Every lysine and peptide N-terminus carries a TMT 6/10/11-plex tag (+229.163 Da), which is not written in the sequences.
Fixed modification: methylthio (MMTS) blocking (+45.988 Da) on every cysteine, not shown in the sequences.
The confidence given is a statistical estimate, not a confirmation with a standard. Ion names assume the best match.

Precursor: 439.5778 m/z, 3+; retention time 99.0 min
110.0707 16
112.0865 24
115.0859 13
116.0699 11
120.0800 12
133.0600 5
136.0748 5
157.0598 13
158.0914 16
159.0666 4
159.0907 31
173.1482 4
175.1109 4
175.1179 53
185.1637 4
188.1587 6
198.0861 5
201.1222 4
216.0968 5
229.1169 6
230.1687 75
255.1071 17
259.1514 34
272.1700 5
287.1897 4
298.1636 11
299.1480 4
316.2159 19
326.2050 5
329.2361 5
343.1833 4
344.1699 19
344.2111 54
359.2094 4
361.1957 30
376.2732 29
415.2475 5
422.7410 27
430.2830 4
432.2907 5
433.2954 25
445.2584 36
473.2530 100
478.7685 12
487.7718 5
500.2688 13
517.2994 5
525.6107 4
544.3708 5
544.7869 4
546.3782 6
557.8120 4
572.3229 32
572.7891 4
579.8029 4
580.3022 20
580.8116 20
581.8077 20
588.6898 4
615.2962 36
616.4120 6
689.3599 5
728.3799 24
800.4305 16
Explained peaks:
m/z 473.25: b(2)+
m/z 230.17: tag ion
m/z 344.21: b(1)+
m/z 175.12: y(1)+
m/z 615.30: y(4)-NH3+
m/z 445.26: a(2)+
m/z 259.15: y(3)++
m/z 572.32: b(3)+
m/z 159.09: immonium W
m/z 361.20: y(2)+
m/z 422.74: y(6)++
m/z 112.09: immonium R-NH3
m/z 728.38: y(5)-NH3+
m/z 344.17: y(2)-NH3+
m/z 316.22: a(1)+
m/z 158.09: y(1)-NH3+
m/z 800.43: b(5)+
m/z 500.27: y(3)-NH3+
m/z 478.77: b(6)++
m/z 229.12: internal EV
m/z 517.30: y(3)+
m/z 201.12: internal EV-CO
m/z 343.18: y(2)-H2O+
Top hit: NEVLDRWR
Certainty: almost certain, 99%
Formula: C55[13C]4H94N17[15N]O16; Mass error: -6.4 ppm; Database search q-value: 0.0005; Measured neutral mass: 1315.712 Da; Order not shown by the fragments: L4-D5

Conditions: The study covers Mus musculus and Rattus norvegicus. The enzyme used for digestion was trypsin. MS used: Q Exactive HF.